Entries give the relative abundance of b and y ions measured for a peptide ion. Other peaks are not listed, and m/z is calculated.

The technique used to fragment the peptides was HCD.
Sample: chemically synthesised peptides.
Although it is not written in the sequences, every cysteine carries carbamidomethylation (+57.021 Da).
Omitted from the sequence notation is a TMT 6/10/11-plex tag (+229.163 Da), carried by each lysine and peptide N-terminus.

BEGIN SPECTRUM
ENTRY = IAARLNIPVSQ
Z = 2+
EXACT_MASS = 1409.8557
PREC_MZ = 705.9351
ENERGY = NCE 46
Product m/z	Int.	label
147.076	50	y1
234.108	80	y2
333.177	4	y3
343.254	91	b1
377.760	4	b5²⁺
414.291	96	b2
430.230	28	y4
434.782	100	b6²⁺
485.328	76	b3
491.324	7	b7²⁺
539.850	24	b8²⁺
543.314	2	y5
589.385	4	b9²⁺
641.430	17	b4
754.514	9	b5
868.557	43	b6
981.641	7	b7
997.579	4	y9
1068.616	13	y10
END SPECTRUM

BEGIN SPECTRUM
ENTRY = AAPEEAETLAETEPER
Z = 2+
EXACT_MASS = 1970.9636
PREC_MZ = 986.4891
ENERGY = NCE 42
Product m/z	Int.	label
175.119	45	y1
301.207	100	b1
304.162	2	y2
372.244	47	b2
401.214	54	y3
469.297	2	b3
530.257	5	y4
598.340	10	b4
631.305	14	y5
727.382	15	b5
752.344	2	y13²⁺
760.347	3	y6
798.419	8	b6
831.384	4	y7
927.462	8	b7
944.468	3	y8
1028.510	5	b8
1045.516	6	y9
1141.594	2	b9
1174.559	2	y10
1212.631	1	b10
1245.596	5	y11
1374.638	2	y12
1503.681	1	y13
1600.734	4	y14
1671.771	1	y15
END SPECTRUM

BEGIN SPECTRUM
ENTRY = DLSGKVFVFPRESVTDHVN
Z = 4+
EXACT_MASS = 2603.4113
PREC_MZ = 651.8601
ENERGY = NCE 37
Product m/z	Int.	label
133.061	8	y1
232.129	7	y2
345.197	4	b1
369.188	2	y3
480.300	4	b5²⁺
529.834	7	b6²⁺
569.012	1	b11³⁺
603.368	7	b7²⁺
641.036	2	b13³⁺
652.903	7	b8²⁺
674.059	2	b14³⁺
707.742	4	b15³⁺
726.437	4	b9²⁺
746.084	100	b16³⁺
791.770	6	b17³⁺
1118.623	2	b16²⁺
END SPECTRUM

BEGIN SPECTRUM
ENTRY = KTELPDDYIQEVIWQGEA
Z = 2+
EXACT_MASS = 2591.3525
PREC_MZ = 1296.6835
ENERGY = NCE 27
Product m/z	Int.	label
404.178	13	y4
587.428	6	b1
590.257	29	y5
688.476	2	b2
703.341	9	y6
767.432	9	b9²⁺
802.409	3	y7
817.518	6	b3
831.461	16	b10²⁺
895.982	68	b11²⁺
930.602	21	b4
945.517	100	b12²⁺
1002.059	82	b13²⁺
1059.510	3	y9
1095.098	14	b14²⁺
1142.682	10	b6
1159.128	19	b15²⁺
1187.638	6	b16²⁺
1252.160	9	b17²⁺
1257.709	12	b7
1335.658	1	y11
1420.772	3	b8
1533.856	6	b9
1661.915	1	b10
1790.958	2	b11
1890.026	2	b12
END SPECTRUM

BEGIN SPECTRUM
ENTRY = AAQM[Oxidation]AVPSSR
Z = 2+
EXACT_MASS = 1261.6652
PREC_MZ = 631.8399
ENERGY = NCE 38
Product m/z	Int.	label
175.119	100	y1
262.151	14	y2
301.207	86	b1
372.244	58	b2
446.236	85	y4
500.303	50	b3
545.304	22	y5
616.341	43	y6
647.338	15	b4
718.376	45	b5
817.444	49	b6
962.472	12	y9
END SPECTRUM

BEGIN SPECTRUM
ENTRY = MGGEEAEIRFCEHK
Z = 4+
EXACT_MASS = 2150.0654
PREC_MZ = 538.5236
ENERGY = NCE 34
Product m/z	Int.	label
257.171	41	y2²⁺
321.692	4	y3²⁺
361.211	13	b1
376.276	100	y1
406.892	63	y7³⁺
418.232	12	b2
449.906	11	y8³⁺
473.585	50	y9³⁺
475.254	56	b3
513.335	30	y2
516.599	19	y10³⁺
553.292	20	y6²⁺
592.606	13	b13³⁺
604.296	71	b4
609.834	49	y7²⁺
642.377	5	y3
674.356	74	y8²⁺
709.874	75	y9²⁺
733.339	49	b5
755.355	10	b11²⁺
774.396	16	y10²⁺
804.376	12	b6
819.876	44	b12²⁺
895.938	12	y13²⁺
933.419	13	b7
END SPECTRUM

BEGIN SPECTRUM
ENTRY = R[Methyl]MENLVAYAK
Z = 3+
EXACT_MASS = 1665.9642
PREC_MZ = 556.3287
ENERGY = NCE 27
Product m/z	Int.	label
305.692	13	y3²⁺
330.689	7	b3²⁺
341.210	3	y4²⁺
376.276	28	y1
387.710	10	b4²⁺
390.744	2	y5²⁺
444.252	40	b5²⁺
447.313	61	y2
493.786	100	b6²⁺
529.305	77	b7²⁺
610.376	55	y3
610.837	22	b8²⁺
646.355	8	b9²⁺
681.413	71	y4
774.413	2	b4
780.482	7	y5
887.497	8	b5
986.565	5	b6
END SPECTRUM

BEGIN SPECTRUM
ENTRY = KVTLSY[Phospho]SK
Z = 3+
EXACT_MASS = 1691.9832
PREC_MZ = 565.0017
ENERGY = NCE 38
Product m/z	Int.	label
294.218	35	b1²⁺
343.752	49	b2²⁺
376.276	27	y1
394.276	100	b3²⁺
397.188	7	y4²⁺
450.818	48	b4²⁺
463.308	37	y2
494.334	42	b5²⁺
587.428	13	b1
615.849	7	b6²⁺
659.365	9	b7²⁺
686.497	9	b2
706.337	20	y3
787.544	8	b3
793.369	53	y4
900.628	5	b4
906.453	23	y5
1007.501	21	y6
1106.570	12	y7
END SPECTRUM

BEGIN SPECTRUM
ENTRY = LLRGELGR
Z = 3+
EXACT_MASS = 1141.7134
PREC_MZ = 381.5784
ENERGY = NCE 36
Product m/z	Int.	label
173.116	2	y3²⁺
175.119	55	y1
232.140	37	y2
306.723	15	b3²⁺
335.234	4	b4²⁺
343.254	100	b1
344.198	6	y6²⁺
345.224	69	y3
399.755	50	b5²⁺
400.741	24	y7²⁺
456.338	34	b2
474.267	15	y4
484.808	19	b7²⁺
531.289	81	y5
798.503	2	b5
END SPECTRUM

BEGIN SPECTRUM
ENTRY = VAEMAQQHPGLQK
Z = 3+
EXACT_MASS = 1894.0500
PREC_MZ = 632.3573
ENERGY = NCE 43
Product m/z	Int.	label
252.671	1	y2²⁺
329.239	42	b1
376.276	63	y1
386.250	14	y5²⁺
400.276	29	b2
504.334	41	y2
529.318	100	b3
617.418	15	y3
660.359	73	b4
674.440	39	y4
731.396	50	b5
771.493	63	y5
859.455	30	b6
908.552	1	y6
987.513	11	b7
END SPECTRUM

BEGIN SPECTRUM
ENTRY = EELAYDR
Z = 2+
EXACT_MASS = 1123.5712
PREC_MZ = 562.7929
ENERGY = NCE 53
Product m/z	Int.	label
175.119	100	y1
290.146	7	y2
359.213	36	b1
453.209	3	y3
488.255	70	b2
524.246	3	y4
601.339	19	b3
637.330	3	y5
672.377	5	b4
766.373	1	y6
END SPECTRUM

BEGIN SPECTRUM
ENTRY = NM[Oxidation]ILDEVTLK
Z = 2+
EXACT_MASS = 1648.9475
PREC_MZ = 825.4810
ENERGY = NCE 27
Product m/z	Int.	label
344.213	24	b1
376.276	64	y1
489.360	27	y2
491.249	18	b2
590.407	37	y3
604.333	21	b3
689.476	26	y4
717.417	18	b4
818.518	100	y5
832.444	58	b5
933.545	29	y6
961.486	14	b6
1046.630	30	y7
1060.555	15	b7
1159.714	11	y8
1161.602	8	b8
1274.686	6	b9
END SPECTRUM